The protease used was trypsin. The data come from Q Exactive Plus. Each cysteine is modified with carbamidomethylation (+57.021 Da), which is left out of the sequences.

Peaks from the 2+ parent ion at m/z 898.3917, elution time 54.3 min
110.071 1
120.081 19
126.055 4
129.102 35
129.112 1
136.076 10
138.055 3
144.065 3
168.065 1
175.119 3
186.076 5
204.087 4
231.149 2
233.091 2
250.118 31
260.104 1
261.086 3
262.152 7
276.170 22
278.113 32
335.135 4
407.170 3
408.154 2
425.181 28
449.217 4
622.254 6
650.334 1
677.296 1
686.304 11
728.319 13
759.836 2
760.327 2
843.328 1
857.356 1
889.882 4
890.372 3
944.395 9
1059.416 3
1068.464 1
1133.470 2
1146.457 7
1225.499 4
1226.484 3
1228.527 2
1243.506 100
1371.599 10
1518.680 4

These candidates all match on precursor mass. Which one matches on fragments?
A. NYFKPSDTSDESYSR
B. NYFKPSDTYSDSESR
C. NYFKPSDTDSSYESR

C, which is NYFKPSDTDSSYESR.

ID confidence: high, 99%
Ions assigned: 175.119 (y1), 262.152 (y2), 728.319 (y6), 944.395 (y8), 1059.416 (y9), 1146.457 (y10), 1243.506 (y11), 622.254 (y11++), 1371.599 (y12), 686.304 (y12++), 1518.680 (y13), 759.836 (y13++), 278.113 (b2), 425.181 (b3), 650.334 (b5), 1068.464 (b9), 1226.484 (y11-NH3), 677.296 (y12-H2O++), 260.104 (b2-H2O), 261.086 (b2-NH3), 407.170 (b3-H2O), 408.154 (b3-NH3), 1225.499 (b11-NH3), 250.118 (a2), 889.882 (precursor-NH3++), 276.170 (int FK), 120.081 (F immonium), 129.112 (R immonium), 136.076 (Y immonium)